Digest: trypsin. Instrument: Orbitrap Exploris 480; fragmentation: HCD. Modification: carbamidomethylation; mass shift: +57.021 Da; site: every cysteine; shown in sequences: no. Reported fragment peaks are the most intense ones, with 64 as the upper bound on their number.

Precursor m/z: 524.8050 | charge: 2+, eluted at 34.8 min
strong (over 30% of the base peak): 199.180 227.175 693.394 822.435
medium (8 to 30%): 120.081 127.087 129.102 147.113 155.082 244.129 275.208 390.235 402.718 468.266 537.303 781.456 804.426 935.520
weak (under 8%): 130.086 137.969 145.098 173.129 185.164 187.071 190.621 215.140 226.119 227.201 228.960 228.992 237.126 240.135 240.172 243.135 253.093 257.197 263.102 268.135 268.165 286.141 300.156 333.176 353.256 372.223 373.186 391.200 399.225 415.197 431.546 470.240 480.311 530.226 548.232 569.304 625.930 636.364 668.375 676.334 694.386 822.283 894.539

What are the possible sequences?
LLEGVFDKK
Reliability: 99%

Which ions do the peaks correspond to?
a2 at 199.180, y7 at 822.435, b2 at 227.175, y6 at 693.394, y2 at 275.208, y1-H2O at 129.102, y7-H2O at 804.426, y8 at 935.520, y4 at 537.303, Imm-F at 120.081, int DK at 244.129, y1 at 147.113, y3 at 390.235, y7-H2O 2+ at 402.718, y8 2+ at 468.266, int EGV at 286.141, int LE-CO at 215.140, int FDK at 391.200, int LE at 243.135, y1-NH3 at 130.086, y2-H2O at 257.197, int EG at 187.071, int FD at 263.102, int LEGV at 399.225, int LEG at 300.156, y3-H2O at 372.223

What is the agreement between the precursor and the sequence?
The m/z calculates to 524.8055, so the error is -1.0 ppm.

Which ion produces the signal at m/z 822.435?
Ion: y7. m/z: 822.435. Corresponds to the last 7 residues (EGVFDKK), charge 1+.

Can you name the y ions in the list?
y1, y2, y3, y4, y6, y7 and y8.